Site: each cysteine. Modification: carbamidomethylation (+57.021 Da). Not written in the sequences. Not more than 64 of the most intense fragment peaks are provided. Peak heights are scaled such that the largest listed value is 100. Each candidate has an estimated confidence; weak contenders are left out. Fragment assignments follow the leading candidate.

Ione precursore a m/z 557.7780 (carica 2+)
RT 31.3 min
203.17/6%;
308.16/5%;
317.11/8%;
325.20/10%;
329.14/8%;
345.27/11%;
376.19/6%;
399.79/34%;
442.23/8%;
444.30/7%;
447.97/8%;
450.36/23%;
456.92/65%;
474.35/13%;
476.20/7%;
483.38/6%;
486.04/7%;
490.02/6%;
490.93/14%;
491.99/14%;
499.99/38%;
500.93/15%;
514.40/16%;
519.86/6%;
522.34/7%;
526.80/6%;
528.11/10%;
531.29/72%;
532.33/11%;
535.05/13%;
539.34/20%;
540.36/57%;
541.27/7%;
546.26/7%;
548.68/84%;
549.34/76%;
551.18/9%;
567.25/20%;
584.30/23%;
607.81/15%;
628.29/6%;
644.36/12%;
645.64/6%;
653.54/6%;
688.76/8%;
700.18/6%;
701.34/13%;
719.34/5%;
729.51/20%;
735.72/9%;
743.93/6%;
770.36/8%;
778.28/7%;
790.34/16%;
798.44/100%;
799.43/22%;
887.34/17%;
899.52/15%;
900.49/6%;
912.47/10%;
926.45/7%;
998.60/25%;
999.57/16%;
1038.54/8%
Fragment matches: y8 (798.44), prec-H2O²⁺ (548.68), y5 (531.29), y9²⁺ (456.92), y8²⁺ (399.79), b6 (584.30), y8 iso1 (799.43), b6-NH3 (567.25), y10²⁺ or y5-NH3 (514.40), y4 (474.35), y7 (701.34), y6 (644.36), y5 iso1 (532.33), y3 (345.27), y9 (912.47), b3 (317.11), b8 (770.36), b9 (926.45), b2 (203.17)
Best candidate: SDNPGLGERGL
Confidence: 99%
Modifications: none; Calculated monoisotopic mass: 1113.5415 Da; Share of listed intensity explained: 47%; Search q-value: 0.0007; Order not fixed by the main ion series: S1-D2, G10-L11

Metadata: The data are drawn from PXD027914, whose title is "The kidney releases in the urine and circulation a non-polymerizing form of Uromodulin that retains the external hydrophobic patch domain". The sample was sourced from Homo sapiens. The sample: method: Orbitrap Fusion Lumos, chymotrypsin digest, CID. The digesting enzyme was chymotrypsin. Spectra were acquired by CID fragmentation. Fragment masses are of low resolution, good to about 0.5 m/z.